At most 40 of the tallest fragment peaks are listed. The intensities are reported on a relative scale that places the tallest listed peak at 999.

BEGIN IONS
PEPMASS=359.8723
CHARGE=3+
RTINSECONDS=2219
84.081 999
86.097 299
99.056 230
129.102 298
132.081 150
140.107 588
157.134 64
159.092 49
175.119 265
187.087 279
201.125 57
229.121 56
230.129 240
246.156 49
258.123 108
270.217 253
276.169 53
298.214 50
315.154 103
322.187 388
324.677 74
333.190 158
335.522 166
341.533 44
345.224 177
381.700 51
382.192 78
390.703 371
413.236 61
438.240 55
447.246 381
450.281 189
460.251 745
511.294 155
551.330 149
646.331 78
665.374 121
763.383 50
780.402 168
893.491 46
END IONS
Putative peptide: K(+56.03)LDNTKFR - moderate, 75%; else (+56.03)-KLDNTKFR - very low, 15%
Observed mass: 1076.595 Da
Fragment ions (first sequence):
84.081 → imm K-NH3
322.187 → y2
447.246 → y7^2
390.703 → y6^2
86.097 → imm L/I
175.119 → y1
270.217 → a2
450.281 → y3
780.402 → y6
333.190 → y5^2
551.330 → y4
665.374 → y5
382.192 → y6-NH3^2
324.677 → y5-NH3^2
157.134 → a1
413.236 → b3
438.240 → y7-H2O^2
276.169 → y4^2
381.700 → y6-H2O^2
298.214 → b2
893.491 → y7

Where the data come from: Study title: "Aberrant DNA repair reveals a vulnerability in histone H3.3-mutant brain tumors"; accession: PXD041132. Taxon: Homo sapiens. Total extracts run on SDS-PAGE; histone and SNAP-H3.3 bands excised, propionylated, trypsin digested, C8 StageTip cleaned; C18 nanoLC 50-min gradient, Q Exactive HF DDA top10. Sample details: strain: U2OS; material: cells (histone gel bands from total extract). The protein sample was treated with trypsin for digestion. Setup: Q Exactive HF, HCD.